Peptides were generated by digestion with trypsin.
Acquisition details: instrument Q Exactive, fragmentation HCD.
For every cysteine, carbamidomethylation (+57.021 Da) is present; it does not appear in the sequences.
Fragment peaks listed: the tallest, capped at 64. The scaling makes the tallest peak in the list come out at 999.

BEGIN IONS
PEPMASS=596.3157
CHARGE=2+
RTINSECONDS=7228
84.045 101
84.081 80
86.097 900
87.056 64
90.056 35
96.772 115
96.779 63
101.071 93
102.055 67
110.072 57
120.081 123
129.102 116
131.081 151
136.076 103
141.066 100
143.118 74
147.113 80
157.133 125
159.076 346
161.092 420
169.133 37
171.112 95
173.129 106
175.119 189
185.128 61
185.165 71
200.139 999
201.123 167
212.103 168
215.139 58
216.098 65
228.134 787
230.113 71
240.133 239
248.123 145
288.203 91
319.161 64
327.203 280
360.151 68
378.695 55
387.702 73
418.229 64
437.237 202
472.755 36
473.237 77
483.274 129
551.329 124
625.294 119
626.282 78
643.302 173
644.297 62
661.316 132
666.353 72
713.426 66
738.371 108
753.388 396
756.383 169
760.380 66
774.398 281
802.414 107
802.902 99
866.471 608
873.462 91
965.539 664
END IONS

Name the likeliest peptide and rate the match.
ISSNASTIVASAA
Estimated confidence: very high
Lower-ranked matches: n/a

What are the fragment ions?
90.056 y1, 161.092 y2, 248.123 y3, 319.161 y4, 418.229 y5, 201.123 b2, 473.237 b5, 661.316 b7, 774.398 b8, 873.462 b9, 230.113 y3-18, 643.302 b7-18, 756.383 b8-18, 173.129 a2, 360.151 SSNA internal, 86.097 imm L/I, 87.056 imm N

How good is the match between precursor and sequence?
Since the calculated m/z is 596.3144, the error works out to +2.2 ppm.

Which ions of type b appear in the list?
b2, b5, b7, b8 and b9.

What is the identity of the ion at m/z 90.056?
Identity of m/z 90.056: y1 - the last residue (A), charge 1+.

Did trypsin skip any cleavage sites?
No.